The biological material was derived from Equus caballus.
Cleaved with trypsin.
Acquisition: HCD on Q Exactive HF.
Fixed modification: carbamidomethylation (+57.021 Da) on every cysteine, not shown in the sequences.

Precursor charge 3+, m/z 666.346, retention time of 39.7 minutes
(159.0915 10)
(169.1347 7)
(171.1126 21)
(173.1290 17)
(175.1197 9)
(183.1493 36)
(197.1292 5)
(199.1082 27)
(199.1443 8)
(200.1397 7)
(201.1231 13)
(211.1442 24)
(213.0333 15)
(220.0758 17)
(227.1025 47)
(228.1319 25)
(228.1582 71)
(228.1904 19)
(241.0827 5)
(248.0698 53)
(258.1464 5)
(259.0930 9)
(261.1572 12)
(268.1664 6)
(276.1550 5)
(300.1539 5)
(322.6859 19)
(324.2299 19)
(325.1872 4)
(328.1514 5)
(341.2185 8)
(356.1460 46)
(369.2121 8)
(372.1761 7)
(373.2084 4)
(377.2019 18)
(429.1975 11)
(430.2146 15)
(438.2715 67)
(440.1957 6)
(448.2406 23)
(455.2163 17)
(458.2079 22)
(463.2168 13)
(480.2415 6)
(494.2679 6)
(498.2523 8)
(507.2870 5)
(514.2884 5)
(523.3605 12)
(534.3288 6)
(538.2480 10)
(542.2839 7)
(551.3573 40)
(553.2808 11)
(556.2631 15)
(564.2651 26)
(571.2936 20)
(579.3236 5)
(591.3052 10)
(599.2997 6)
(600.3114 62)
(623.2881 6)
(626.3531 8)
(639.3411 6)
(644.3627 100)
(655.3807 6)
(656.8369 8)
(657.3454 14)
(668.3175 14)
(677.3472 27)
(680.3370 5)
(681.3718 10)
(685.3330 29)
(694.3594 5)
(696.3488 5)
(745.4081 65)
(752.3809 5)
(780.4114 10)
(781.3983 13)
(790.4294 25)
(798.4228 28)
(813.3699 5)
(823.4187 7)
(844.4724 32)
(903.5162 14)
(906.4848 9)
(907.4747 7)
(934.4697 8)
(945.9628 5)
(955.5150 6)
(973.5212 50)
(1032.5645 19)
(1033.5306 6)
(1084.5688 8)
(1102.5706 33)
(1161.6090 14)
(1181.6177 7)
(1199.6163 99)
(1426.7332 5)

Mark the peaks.
644.3627 = y6 | 1199.6163 = y11 | 438.2715 = int PILN | 745.4081 = y7 | 600.3114 = y11(2+) | 248.0698 = b2 | 973.5212 = y9 | 227.1025 = int PE | 356.1460 = int PEE | 551.3573 = int PILNI | 183.1493 = int PI-28 | 1102.5706 = y10 | 844.4724 = y8 | 685.3330 = b6 | 798.4228 = b7 | 199.1082 = int TP | 211.1442 = int PI | 448.2406 = y4 | 458.2079 = b4 | 571.2936 = b5 | 324.2299 = int PIL | 322.6859 = y6(2+) | 377.2019 = y3 | 173.1290 = int VT-28 | 220.0758 = a2 | 455.2163 = int PEEV | 430.2146 = a4 | 556.2631 = int PEEVT | 668.3175 = b6-17 | 781.3983 = b7-17 | 201.1231 = int VT | 553.2808 = b5-18 | 780.4114 = b7-18 | 591.3052 = y11-18(2+) | 259.0930 = int EE | 626.3531 = y6-18 | 341.2185 = int ILN | 498.2523 = int PVATE | 369.2121 = int TPVA | 1181.6177 = y11-18 | 169.1347 = int PV-28 | 440.1957 = b4-18 | 268.1664 = int PVA | 1426.7332 = y13 | 197.1292 = int PV | 258.1464 = y2-18 | 276.1550 = y2 | 241.0827 = int EE-18 | 373.2084 = y7(2+) | 325.1872 = int NIP

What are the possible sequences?
SCPILNIPEEVTPVATEK
Estimated probability: 99%
Likely co-fragmented peptide: GIEELLLTSDNK/2 at m/z 666.36, with 171.1126 = b2 | 261.1572 = y2 | 300.1539 = b3 | 429.1975 = b4 | 463.2168 = y4 | 542.2839 = b5 | 564.2651 = y5 | 677.3472 = y6 | 790.4294 = y7 | 903.5162 = y8 | 1032.5645 = y9